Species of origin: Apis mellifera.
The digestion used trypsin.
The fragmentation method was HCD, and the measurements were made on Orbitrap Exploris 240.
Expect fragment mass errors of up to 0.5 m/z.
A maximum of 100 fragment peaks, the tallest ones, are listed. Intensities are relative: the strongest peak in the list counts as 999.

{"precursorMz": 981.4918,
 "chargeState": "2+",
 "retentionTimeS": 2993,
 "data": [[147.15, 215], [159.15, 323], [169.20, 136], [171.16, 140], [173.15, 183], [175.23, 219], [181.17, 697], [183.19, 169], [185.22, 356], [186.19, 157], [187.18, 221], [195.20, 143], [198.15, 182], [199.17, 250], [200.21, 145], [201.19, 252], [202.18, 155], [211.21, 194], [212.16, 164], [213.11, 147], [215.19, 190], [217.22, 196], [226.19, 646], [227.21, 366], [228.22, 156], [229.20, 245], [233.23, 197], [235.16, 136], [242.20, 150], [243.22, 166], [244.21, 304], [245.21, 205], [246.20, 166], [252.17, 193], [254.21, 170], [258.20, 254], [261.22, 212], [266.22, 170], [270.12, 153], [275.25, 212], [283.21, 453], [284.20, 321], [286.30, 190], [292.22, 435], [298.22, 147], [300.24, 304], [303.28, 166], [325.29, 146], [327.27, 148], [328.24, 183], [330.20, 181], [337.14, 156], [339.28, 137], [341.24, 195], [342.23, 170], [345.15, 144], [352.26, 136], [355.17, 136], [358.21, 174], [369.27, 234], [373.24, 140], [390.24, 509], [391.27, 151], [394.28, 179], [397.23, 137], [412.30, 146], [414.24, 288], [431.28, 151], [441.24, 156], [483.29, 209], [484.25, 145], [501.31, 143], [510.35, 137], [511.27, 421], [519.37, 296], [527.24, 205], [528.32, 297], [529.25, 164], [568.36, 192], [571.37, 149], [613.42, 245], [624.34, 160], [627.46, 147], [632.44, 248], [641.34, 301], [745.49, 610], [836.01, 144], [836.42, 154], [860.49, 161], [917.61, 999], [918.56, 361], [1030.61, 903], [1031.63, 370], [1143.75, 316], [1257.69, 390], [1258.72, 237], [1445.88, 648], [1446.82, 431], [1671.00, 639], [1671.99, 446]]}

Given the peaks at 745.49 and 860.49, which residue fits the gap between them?
Between the peaks lies a gap of 115.00, matching aspartate (D), for which the residue mass is 115.03.

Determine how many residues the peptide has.
It has 18 residues.

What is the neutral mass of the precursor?
1960.969 Da, obtained as 2 × (m/z − 1.00728).

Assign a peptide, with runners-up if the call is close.
YQPQGMNILGDLIEGTGR
Probability: 0.99

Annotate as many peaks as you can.
917.61,y9
1030.61,y10
1445.88,y14
1671.00,y16
745.49,y7
390.24,y4
1671.99,y16 isotope
292.22,b2
1446.82,y14 isotope
1257.69,y12
1031.63,y10 isotope
918.56,y9 isotope
1143.75,y11
519.37,y5
632.44,y6
1258.72,y12 isotope
175.23,y1
275.25,b2-NH3
215.19,y2-NH3
860.49,y8
391.27,y4 isotope
836.01,y16^2+
501.31,y5-H2O
373.24,y4-NH3

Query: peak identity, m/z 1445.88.
At m/z 1445.88 the ion is y14, which denotes the last 14 residues (GMNILGDLIEGTGR), charge 1+.

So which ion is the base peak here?
The signal at m/z 917.61 is annotated y9: the last 9 residues (GDLIEGTGR), charge 1+.

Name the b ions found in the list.
b2.